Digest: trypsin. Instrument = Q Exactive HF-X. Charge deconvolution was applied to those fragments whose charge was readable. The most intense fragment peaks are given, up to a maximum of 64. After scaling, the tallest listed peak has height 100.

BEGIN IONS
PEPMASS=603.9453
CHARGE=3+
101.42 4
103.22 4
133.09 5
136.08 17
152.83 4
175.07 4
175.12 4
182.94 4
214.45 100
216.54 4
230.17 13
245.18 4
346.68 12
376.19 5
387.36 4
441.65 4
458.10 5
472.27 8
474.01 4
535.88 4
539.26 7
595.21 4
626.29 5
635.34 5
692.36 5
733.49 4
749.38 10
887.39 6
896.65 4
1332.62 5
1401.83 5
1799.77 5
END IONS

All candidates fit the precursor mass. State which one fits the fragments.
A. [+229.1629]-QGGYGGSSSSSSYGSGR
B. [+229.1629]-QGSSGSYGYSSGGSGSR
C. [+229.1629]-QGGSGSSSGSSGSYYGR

A; [+229.1629]-QGGYGGSSSSSSYGSGR.

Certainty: 0.99
Fragment matches:
136.08 → imm Y
175.12 → y1
230.17 → intact tag
376.19 → y4
472.27 → b3
539.26 → y5
626.29 → y6
635.34 → b4
692.36 → b5
749.38 → b6
887.39 → y9